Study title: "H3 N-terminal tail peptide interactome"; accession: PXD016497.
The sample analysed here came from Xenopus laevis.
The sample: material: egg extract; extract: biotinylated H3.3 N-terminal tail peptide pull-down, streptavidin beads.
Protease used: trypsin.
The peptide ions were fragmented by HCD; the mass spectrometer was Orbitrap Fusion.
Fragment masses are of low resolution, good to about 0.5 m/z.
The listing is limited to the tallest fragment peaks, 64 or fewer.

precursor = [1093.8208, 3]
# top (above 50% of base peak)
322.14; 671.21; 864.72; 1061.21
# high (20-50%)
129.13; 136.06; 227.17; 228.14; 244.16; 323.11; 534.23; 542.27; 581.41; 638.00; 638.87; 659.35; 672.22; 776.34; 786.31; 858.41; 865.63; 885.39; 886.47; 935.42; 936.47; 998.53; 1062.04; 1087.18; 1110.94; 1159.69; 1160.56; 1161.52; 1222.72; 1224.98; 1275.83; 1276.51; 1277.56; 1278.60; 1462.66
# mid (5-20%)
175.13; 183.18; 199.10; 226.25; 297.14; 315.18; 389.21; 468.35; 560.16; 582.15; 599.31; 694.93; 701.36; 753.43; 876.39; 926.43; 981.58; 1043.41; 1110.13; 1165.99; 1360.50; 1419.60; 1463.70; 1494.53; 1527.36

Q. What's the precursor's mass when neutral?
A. Subtract 1.00728 from the m/z and multiply the result by 3: 3278.441 Da.

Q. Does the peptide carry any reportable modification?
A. No, none.

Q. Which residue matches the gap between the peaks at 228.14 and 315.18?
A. Taking the difference yields 87.04, in agreement with serine (S), residue mass 87.03.

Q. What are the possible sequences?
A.
1. LNSEGDDTEVVGEEEDVSVYDIVDHPDFR (confidence 99%)

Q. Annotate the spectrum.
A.
- 136.06: imm(Y)
- 175.13: y1
- 228.14: b2
- 297.14: b3-18
- 315.18: b3
- 322.14: y2
- 534.23: y4
- 671.21: y5
- 672.22: y5 isotope
- 786.31: y6
- 885.39: y7
- 998.53: y8
- 1043.41: b10-17
- 1061.21: y18^2
- 1110.94: y19^2
- 1224.98: y21^2
- 1276.51: y10
- 1462.66: y12
- 1463.70: y12 isotope

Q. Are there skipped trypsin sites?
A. Zero.

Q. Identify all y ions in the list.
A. y1, y2, y4, y5, y6, y7, y8, y10, y12, y18, y19 and y21.

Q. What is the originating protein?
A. (E3-independent) E2 ubiquitin-conjugating enzyme (LOC108701130, A0A8J1LUY0), residues 605 to 633.

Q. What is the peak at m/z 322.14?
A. Ion y2 is the peak at m/z 322.14: the last 2 residues (FR), charge 1+.